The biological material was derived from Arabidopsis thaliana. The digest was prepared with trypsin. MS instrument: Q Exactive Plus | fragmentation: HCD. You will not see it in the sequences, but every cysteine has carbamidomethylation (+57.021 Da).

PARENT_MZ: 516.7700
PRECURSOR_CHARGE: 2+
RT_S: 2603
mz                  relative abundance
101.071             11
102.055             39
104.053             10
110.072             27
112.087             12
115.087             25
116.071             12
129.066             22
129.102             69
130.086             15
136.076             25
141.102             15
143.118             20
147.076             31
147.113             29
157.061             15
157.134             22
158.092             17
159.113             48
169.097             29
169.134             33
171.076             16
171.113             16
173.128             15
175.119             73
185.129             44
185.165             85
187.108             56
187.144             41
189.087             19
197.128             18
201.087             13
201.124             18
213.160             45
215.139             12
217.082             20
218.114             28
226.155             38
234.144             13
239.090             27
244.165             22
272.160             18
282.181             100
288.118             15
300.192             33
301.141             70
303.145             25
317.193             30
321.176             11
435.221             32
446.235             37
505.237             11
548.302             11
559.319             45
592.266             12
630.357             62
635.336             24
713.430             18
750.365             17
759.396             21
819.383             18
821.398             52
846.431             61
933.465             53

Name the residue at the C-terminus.
Arginine, written R.

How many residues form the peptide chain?
Its length is 10 residues.

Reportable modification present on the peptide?
No modifications to list.

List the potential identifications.
VSSEALEAAR [99%]

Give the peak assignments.
102.055 is Imm-E, 112.087 is Imm-R-NH3, 158.092 is y1-NH3, 159.113 is a2, 169.097 is b2-H2O, 175.119 is y1, 187.108 is b2, 288.118 is int. SEA, 317.193 is y3, 446.235 is y4, 559.319 is y5, 630.357 is y6, 759.396 is y7, 846.431 is y8, 933.465 is y9